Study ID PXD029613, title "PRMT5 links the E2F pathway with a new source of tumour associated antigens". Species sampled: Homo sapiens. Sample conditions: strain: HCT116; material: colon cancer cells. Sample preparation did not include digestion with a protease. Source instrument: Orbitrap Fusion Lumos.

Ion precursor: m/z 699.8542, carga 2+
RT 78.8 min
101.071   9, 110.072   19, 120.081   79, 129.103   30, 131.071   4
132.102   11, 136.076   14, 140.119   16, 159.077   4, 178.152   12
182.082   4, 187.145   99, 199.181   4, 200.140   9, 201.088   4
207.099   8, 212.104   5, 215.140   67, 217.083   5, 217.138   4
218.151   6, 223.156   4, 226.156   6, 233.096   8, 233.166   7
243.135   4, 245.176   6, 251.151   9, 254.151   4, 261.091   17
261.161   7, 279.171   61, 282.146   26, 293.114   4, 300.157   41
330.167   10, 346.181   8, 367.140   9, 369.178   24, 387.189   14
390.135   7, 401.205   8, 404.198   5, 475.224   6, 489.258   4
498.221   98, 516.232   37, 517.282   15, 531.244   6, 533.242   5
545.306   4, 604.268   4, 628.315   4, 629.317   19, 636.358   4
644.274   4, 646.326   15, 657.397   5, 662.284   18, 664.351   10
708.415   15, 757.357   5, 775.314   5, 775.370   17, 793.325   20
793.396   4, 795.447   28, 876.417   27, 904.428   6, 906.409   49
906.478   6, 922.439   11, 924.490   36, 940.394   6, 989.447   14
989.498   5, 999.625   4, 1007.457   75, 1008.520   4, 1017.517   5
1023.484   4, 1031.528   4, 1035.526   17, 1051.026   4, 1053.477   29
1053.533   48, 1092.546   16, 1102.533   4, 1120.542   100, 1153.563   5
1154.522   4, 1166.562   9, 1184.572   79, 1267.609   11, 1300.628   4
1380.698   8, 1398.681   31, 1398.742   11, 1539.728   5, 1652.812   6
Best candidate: TLMEESGKMIFL (confident)
Modified residues: none | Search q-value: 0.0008 | Taxon: Homo sapiens | Observed mass: 1397.694 Da | Residues the ladder does not order: T1-L2, G7-K8
Interpreted peaks: 120.081 -> imm(F); 132.102 -> y_1; 187.145 -> a_2; 215.140 -> b_2; 217.083 -> internal-ES; 233.096 -> internal-ME-CO; 261.091 -> internal-ME; 261.161 -> y_2-H2O; 279.171 -> y_2; 346.181 -> b_3; 390.135 -> internal-MEE; 404.198 -> internal-SGKM; 475.224 -> b_4; 604.268 -> b_5; 708.415 -> y_6; 795.447 -> y_7; 876.417 -> b_8; 906.478 -> y_8-H2O; 924.490 -> y_8; 989.447 -> b_9-H2O; 1007.457 -> b_9; 1035.526 -> y_9-H2O; 1053.533 -> y_9; 1092.546 -> a_10; 1102.533 -> b_10-H2O; 1120.542 -> b_10; 1166.562 -> y_10-H2O; 1184.572 -> y_10; 1267.609 -> b_11